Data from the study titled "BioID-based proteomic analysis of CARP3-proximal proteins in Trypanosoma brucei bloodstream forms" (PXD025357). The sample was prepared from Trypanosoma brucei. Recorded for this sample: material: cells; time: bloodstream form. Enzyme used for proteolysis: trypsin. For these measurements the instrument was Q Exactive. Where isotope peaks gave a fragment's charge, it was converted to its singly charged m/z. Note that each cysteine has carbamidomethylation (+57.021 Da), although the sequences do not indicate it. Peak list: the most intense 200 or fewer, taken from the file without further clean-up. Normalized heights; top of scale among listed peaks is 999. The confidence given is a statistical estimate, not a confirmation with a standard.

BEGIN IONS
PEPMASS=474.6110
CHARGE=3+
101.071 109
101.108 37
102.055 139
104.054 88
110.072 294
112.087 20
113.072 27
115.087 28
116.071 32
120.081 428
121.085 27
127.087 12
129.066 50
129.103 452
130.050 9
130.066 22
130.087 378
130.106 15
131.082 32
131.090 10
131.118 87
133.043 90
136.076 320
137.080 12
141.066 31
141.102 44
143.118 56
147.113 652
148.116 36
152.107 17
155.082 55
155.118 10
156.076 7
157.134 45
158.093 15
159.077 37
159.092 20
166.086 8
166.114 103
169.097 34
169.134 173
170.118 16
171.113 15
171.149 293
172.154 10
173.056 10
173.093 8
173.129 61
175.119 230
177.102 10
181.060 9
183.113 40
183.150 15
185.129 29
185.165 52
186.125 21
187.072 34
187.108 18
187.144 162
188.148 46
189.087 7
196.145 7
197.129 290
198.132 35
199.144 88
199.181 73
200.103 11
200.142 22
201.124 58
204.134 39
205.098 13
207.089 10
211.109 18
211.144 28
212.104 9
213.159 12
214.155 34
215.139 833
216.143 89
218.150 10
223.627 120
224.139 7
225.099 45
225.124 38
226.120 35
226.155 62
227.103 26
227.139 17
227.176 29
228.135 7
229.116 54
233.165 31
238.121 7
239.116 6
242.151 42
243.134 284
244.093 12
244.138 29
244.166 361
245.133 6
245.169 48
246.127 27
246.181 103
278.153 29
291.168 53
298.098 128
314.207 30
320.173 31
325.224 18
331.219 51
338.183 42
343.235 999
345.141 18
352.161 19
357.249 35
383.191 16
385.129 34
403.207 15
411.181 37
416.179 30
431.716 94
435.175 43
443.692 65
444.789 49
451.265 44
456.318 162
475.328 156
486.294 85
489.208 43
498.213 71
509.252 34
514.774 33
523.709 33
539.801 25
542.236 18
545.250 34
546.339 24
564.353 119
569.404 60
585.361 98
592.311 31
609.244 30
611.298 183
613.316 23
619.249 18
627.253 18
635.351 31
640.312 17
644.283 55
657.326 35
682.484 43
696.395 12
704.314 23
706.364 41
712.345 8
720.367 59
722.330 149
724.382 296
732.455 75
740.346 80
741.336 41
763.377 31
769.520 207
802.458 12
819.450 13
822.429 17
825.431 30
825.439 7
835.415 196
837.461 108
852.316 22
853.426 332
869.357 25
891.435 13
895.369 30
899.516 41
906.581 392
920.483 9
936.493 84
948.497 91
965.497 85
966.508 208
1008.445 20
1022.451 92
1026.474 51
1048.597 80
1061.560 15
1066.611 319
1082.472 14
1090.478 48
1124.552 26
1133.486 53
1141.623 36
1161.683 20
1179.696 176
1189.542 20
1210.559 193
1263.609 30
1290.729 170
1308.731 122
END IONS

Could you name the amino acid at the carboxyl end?
Lysine, i.e. K.

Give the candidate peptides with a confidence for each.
{"LEICHSLIIPVK": 0.99}

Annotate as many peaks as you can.
y3 (343.235), a2 (215.139), y1 (147.113), y1-H2O (129.103), y8 (906.581), y1-NH3 (130.087), b7 (853.426), y9 (1066.611), imm(H) (110.072), PV internal (197.129), b2 (243.134), b8 (966.508), y7 (769.520), b7-H2O (835.415), y10 (1179.696), PV-CO internal (169.134), y11-H2O (1290.729), y4 (456.318), b6-H2O (722.330), imm(E) (102.055), CH internal (298.098), y11 (1308.731), y2 (246.181), b8-H2O (948.497), imm(C(cam)) (133.043), a2 isotope (216.143), b6 (740.346), y9-H2O (1048.597), LI-CO internal (199.181), ICHS internal (498.213), SL-CO internal (173.129), y5 (569.404), SL internal (201.124), y8-H2O 2+ (444.789), HS internal (225.099), HSLI internal (451.265), y6 (682.484), HSL internal (338.183), SL-H2O internal (183.113), b2-H2O (225.124), ICH internal (411.181), imm(K) (101.108), y1 isotope (148.116), PV internal isotope (198.132), CHS internal (385.129), HSL-H2O internal (320.173), SLI internal (314.207), a7 (825.431), b2 isotope (244.138), LI internal (227.176), IP internal (211.144), y10-H2O (1161.683), y3-H2O (325.224), IP-CO internal (183.150), y1-NH3 isotope (131.090), HS-H2O internal (207.089), a6 (712.345)